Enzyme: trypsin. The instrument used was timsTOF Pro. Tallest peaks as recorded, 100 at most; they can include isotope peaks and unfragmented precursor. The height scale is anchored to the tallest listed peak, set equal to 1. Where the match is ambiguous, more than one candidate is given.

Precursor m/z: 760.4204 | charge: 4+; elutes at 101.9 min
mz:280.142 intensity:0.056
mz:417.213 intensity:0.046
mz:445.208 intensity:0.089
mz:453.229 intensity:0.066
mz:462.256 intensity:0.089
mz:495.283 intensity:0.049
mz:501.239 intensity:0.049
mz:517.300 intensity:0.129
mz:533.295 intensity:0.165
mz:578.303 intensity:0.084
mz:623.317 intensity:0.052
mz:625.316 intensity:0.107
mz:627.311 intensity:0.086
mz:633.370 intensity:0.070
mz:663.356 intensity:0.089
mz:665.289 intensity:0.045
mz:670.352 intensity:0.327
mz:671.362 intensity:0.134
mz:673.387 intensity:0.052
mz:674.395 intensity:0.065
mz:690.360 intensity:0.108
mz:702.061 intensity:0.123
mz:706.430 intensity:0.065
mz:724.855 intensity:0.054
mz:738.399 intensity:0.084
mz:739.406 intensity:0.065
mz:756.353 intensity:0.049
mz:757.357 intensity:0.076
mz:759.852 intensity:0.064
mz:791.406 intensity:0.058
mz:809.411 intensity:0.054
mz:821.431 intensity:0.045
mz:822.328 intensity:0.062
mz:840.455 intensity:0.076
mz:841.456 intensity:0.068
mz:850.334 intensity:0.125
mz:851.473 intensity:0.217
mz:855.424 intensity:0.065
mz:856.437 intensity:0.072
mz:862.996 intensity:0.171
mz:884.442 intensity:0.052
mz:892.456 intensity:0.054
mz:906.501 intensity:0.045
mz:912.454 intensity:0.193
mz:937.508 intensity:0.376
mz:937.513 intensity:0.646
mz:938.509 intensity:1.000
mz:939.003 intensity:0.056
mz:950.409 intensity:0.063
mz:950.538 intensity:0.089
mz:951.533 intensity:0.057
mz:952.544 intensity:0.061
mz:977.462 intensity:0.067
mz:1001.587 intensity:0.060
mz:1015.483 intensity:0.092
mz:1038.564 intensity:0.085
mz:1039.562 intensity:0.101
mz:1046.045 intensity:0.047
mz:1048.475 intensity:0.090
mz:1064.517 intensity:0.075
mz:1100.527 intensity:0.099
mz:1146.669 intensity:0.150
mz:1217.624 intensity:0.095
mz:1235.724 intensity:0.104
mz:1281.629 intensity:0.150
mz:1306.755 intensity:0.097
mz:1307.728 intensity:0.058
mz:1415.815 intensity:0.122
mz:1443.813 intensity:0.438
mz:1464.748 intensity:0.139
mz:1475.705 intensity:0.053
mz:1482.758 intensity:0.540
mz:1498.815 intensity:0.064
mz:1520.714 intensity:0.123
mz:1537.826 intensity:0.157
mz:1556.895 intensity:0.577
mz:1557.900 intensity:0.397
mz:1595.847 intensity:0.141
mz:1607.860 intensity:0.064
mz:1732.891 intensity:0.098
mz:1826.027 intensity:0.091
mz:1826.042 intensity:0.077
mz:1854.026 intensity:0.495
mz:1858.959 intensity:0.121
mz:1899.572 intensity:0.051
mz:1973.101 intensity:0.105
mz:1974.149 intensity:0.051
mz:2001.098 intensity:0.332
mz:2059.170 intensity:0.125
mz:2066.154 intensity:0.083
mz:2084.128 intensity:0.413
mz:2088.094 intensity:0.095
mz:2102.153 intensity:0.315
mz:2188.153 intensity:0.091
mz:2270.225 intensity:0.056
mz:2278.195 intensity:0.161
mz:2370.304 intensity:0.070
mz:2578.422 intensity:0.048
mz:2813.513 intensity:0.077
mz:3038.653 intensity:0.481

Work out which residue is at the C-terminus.
Lysine, i.e. K.

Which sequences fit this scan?
LLSHC(+71.04)LLVTLAAHLPAEFTPAVHASLDK
Confidence: 99%

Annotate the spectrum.
1556.895 = b14+, 1482.758 = y14+, 1854.026 = b17+, 3038.653 = prec+, 1443.813 = b13+, 2084.128 = b19-H2O+, 1557.900 = b14+ M+1, 937.508 = y9+, 2001.098 = b18+, 670.352 = y6+, 2102.153 = b19+, 851.473 = b7+, 862.996 = b16++, 533.295 = y5+, 1146.669 = b10-H2O+, 1595.847 = y15+, 1464.748 = y14-H2O+, 517.300 = b9-H2O++, 1415.815 = a13+, 625.316 = b5+, 1973.101 = a18+, 1235.724 = b11+, 1039.562 = y10+ M+1, 1732.891 = y16+, 1306.755 = b12+, 2188.153 = y21+, 462.256 = y4+, 950.538 = b8+, 445.208 = int. PAEF, 663.356 = y19+++, 1038.564 = y10+, 738.399 = b6+, 578.303 = y16+++, 1826.042 = a17+, 840.455 = y8+, 841.456 = y8+ M+1, 739.406 = b6+ M+1, 952.544 = b8+ M+2, 951.533 = b8+ M+1, 280.142 = int. AAH, 2270.225 = b21+, 417.213 = int. FTPA